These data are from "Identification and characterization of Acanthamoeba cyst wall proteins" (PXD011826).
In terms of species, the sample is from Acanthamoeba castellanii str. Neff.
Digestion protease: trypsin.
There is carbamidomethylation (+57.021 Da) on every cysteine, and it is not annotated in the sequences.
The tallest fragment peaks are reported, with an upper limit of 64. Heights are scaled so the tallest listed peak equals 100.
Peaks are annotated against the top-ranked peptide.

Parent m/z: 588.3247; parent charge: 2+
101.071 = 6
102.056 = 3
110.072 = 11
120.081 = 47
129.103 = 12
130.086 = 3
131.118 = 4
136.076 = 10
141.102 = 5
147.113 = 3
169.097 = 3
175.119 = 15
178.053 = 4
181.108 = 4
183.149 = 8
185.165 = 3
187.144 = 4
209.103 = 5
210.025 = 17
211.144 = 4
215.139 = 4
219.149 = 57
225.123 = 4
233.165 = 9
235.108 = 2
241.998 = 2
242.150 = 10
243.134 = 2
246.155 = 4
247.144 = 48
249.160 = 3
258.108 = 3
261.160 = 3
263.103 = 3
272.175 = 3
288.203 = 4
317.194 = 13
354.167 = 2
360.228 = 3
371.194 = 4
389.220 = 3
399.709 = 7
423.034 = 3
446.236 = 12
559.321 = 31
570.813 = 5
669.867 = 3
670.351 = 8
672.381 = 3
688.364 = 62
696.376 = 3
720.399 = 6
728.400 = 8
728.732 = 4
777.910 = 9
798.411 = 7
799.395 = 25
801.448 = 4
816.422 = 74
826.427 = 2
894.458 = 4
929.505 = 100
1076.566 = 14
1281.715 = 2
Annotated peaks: y1 (175.12), y2 (246.16), y3 (317.19), y4 (446.24), y5 (559.32), y6 (688.36), y7 (816.42), y8 (929.51), y9 (1076.57), b2 (247.14), b3 (360.23), y6-H2O (670.35), y7-H2O (798.41), y7-NH3 (799.40), y7-H2O++ (399.71), a2 (219.15), int. EL-CO (215.14), int. EL-H2O (225.12), int. FL-CO (233.17), int. LQ (242.15), int. EL (243.13), int. QE (258.11), int. FL (261.16), int. LQE (371.19), int. FLQ (389.22), imm Q (101.07), imm E (102.06), imm F (120.08)
Possible identities:
1) VFLQELEAAR - very high
Modified residues: none
Elemental formula: C53H86N14O16
Precursor error: +0.2 ppm
Matched intensity: 77%
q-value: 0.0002
Source protein: Arp2/3 complex 34 kDa subunit (ACA1_066000, L8GWZ2)
Residues: 172-181